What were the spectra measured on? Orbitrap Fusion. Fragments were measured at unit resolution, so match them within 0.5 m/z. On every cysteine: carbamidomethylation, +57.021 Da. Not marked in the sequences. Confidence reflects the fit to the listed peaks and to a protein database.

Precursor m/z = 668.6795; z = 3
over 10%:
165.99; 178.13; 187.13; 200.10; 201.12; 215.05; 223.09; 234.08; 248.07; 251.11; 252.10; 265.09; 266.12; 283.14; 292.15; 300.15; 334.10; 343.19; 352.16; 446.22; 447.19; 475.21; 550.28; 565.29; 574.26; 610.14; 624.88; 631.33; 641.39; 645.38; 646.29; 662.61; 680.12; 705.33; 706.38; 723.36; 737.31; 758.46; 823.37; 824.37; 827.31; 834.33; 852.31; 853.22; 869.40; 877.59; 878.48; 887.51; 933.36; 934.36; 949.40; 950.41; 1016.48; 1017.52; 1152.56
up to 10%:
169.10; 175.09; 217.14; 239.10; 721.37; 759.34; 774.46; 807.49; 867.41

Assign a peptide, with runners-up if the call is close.
LHTLEEEK[+8.0142]EELAQYQK[+8.0142]
Estimated confidence: 0.99
Runners-up: none

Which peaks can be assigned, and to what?
a2 (223.09); b2-NH3 (234.08); b2 (251.11); y2 (283.14); b3 (352.16); y3 (446.22); y3 isotope (447.19); b9-H2O++ (550.28); y4 (574.26); y10++ (641.39); y5 (645.38); y5 isotope (646.29); b6-H2O (705.33); b6 (723.36); y6 (758.46); y6 isotope (759.34); b7-H2O (834.33); b7 (852.31); y7-H2O (869.40); y14++ (877.59); y7 (887.51); y8 (1016.48); y8 isotope (1017.52); y9 (1152.56)

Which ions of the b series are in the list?
b2, b3, b6 and b7.

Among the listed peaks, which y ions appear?
y2, y3, y4, y5, y6, y7, y8, y9, y10 and y14.

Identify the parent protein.
Structural maintenance of chromosomes protein 3 (SMC3, Q9UQE7), residues 200 to 215.